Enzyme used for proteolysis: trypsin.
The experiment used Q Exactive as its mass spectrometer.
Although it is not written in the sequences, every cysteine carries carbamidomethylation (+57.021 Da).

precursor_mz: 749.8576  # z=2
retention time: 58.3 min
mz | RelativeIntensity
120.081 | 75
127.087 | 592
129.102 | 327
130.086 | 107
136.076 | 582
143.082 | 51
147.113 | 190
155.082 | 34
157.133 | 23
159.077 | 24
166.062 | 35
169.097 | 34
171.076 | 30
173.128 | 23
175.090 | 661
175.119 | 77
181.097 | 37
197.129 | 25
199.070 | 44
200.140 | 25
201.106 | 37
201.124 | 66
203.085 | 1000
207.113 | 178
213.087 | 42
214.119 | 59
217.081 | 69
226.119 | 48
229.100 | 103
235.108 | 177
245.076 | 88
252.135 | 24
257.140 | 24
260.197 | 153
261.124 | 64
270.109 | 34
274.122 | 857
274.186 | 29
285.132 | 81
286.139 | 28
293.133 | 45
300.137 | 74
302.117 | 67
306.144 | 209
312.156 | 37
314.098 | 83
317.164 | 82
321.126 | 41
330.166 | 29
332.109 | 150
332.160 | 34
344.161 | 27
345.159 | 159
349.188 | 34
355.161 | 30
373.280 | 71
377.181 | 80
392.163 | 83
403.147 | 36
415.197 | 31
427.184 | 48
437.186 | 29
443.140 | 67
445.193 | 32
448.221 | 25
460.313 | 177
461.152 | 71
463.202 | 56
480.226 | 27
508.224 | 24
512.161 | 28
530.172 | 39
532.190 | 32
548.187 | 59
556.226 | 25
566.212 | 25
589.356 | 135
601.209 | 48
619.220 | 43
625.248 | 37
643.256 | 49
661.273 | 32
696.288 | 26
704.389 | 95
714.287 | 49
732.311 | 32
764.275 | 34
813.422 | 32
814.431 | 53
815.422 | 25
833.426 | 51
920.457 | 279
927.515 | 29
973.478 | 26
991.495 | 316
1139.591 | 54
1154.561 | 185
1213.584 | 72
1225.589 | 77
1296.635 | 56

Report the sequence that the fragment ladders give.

The precursor, m/z 749.8576 with charge state 2+, has neutral mass 1497.701 Da.

Starting from water plus a proton (19.018), the y series reads from the C-terminus:
y1 147.113: +128.095 = K
y2 260.197: +113.084 = L/I
y3 373.280: +113.083 = L/I
y4 460.313: +87.033 = S
y5 589.356: +129.043 = E
y6 704.389: +115.033 = D
y7 833.426: +129.037 = E
y8 920.457: +87.031 = S
y9 991.495: +71.038 = A
y10 1154.561: +163.066 = Y
y11 1225.589: +71.028 = A
y12 1296.635: +71.046 = A
Spacing between the final y ion and MH+: 202.07 = perhaps A + M, or D + S (order unknown)

Beginning at a proton (1.007), read the b ions from the N-terminus:
b2 203.085: +202.078 = perhaps A + M, or D + S, or T + T (order unknown)
b3 274.122: +71.037 = A
b4 345.159: +71.037 = A
b5 508.224: +163.065 = Y

What the steps support is <gap 202.078>AAYASEDESLLK; they leave the rest open. Leu and Ile weigh the same, so both are written L.

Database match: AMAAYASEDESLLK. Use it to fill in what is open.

202.078: AM, 202.078 by calculation
The peptide's calculated mass is 1497.702 Da.

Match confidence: 99%
Fragment assignments: 129.10 [y1-H2O] | 130.09 [y1-NH3] | 136.08 [Imm-Y] | 143.08 [int AA] | 147.11 [y1] | 159.08 [int AS] | 173.13 [int SL-CO] | 175.09 [a2] | 199.07 [int SE-H2O] | 201.12 [int SL] | 203.09 [b2] | 207.11 [int AY-CO] | 217.08 [int SE] | 235.11 [int AY] | 245.08 [int ED] | 260.20 [y2] | 274.12 [b3] | 306.14 [int AAY] | 312.16 [int ESL-H2O] | 314.10 [int SED-H2O] | 317.16 [a4] | 330.17 [int ESL] | 332.11 [int SED] | 345.16 [b4] | 373.28 [y3] | 377.18 [int AAYA] | 403.15 [int ASED] | 437.19 [int MAAY] | 445.19 [int DESL] | 460.31 [y4] | 461.15 [int SEDE] | 480.23 [a5] | 508.22 [b5] | 589.36 [y5] | 704.39 [y6] | 815.42 [y7-H2O] | 833.43 [y7] | 920.46 [y8] | 973.48 [y9-H2O] | 991.50 [y9] | 1154.56 [y10] | 1225.59 [y11] | 1296.64 [y12]